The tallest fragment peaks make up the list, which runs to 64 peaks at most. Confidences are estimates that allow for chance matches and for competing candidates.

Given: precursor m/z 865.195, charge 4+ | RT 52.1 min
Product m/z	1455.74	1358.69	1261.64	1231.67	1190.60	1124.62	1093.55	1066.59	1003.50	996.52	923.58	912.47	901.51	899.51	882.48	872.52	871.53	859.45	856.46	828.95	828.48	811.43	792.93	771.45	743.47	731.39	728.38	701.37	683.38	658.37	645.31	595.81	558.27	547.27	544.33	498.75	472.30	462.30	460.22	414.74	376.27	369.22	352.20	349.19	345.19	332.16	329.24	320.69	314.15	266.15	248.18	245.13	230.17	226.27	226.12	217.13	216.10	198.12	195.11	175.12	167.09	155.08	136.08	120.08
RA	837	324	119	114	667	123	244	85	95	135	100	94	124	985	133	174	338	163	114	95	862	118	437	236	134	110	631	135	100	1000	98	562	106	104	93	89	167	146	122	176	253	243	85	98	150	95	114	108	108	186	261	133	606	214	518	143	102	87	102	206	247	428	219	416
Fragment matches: imm. F at 120.08, internal-PG at 155.08, y1 at 175.12, internal-PP at 195.11, internal-QP-CO at 198.12, internal-TN at 216.10, internal-PF-CO at 217.13, internal-QP at 226.12, intact tag at 230.17, internal-PF at 245.13, internal-PPA at 266.15, internal-SPF-H2O at 314.15, b1 at 329.24, internal-SPF at 332.16, y3-NH3 at 352.20, y3 at 369.22, internal-QSPF at 460.22, y8(2+) at 498.75, b4 at 544.33, internal-PGAFGQ at 558.27, y10(2+) at 595.81, b5 at 658.37, y13(2+) at 728.38, y6 at 731.39, b6 at 771.45, b7 at 828.48, y7 at 859.45, b8-NH3 at 882.48, b8 at 899.51, y9 at 1093.55, b11 at 1124.62, y10 at 1190.60, y11 at 1261.64, y12 at 1358.69, y13 at 1455.74
Putative peptide: (tmt)-VGGTNLGAPGAFGQSPFSQPPAPPHQNTFPPR 99%
Elemental formula: C154[13C]4H234N43[15N]O44 | Calculated monoisotopic mass: 3456.7530 Da | Intensity explained: 70% | Bond coverage: 17 of 31 | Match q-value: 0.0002 | Protein match: Far upstream element-binding protein 3 (FUBP3, Q96I24) | Protein positions: 425-456 | Organism: Homo sapiens | Observed mass: 3456.751 Da

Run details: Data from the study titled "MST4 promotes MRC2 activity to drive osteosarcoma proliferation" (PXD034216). Material from Homo sapiens was analysed. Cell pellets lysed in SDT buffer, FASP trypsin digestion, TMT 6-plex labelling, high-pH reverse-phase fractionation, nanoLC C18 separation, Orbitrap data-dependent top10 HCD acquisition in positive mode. Sample details: strain: SaOS-2; material: osteosarcoma cells; tmt mix: MST4 overexpression and empty vector control, three replicates each. The enzyme used for digestion was trypsin. Recorded with HCD fragmentation (instrument: Orbitrap Fusion).